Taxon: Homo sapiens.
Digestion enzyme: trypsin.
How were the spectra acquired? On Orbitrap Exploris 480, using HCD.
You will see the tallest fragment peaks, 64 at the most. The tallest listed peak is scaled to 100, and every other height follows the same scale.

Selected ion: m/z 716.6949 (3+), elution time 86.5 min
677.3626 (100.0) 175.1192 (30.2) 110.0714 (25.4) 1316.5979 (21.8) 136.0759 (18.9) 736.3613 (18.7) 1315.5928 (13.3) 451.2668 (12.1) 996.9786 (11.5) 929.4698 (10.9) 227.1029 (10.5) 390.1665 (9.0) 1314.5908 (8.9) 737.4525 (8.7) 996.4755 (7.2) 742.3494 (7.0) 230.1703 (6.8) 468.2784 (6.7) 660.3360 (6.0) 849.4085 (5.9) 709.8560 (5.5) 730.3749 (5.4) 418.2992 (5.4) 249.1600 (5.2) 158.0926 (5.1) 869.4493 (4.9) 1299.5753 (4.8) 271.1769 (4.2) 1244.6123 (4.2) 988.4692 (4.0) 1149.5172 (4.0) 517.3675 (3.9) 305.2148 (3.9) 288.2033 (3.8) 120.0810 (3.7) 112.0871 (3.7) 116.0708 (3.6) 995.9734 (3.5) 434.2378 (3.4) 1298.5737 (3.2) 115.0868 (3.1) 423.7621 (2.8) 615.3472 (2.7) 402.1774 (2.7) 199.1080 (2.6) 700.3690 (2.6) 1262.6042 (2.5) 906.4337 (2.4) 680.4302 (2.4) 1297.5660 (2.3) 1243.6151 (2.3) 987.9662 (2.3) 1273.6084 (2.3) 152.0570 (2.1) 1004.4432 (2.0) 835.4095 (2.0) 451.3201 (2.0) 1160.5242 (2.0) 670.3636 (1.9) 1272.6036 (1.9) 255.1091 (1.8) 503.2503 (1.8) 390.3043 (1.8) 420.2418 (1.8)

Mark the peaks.
112.0871 imm. R-NH3 | 120.0810 imm. F | 136.0759 imm. Y | 158.0926 y1-NH3 | 175.1192 y1 | 199.1080 internal-PE-CO | 227.1029 internal-PE | 271.1769 y2-NH3 | 288.2033 y2 | 305.2148 tag ion | 390.1665 internal-PEY | 434.2378 y3-NH3 | 451.2668 y3 | 468.2784 b1 | 503.2503 internal-PEYI | 615.3472 b2 | 660.3360 y5-NH3 | 677.3626 y5 | 709.8560 y11 2+ | 730.3749 b3 | 736.3613 b9 2+ | 849.4085 b11 2+ | 869.4493 b4-NH3 | 906.4337 y7 | 1149.5172 y9 | 1262.6042 y10

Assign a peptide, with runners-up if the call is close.
(tmtpro)-YFDRINENDPEYIR
Confidence: confident, 99%
Likely also present: (tmtpro)-IVYGHLDDPASQEIER, charge 3, m/z 716.04; its peaks: 517.3675 b2 | 680.4302 b3 | 737.4525 b4 | 929.4698 y8 | 1272.6036 y11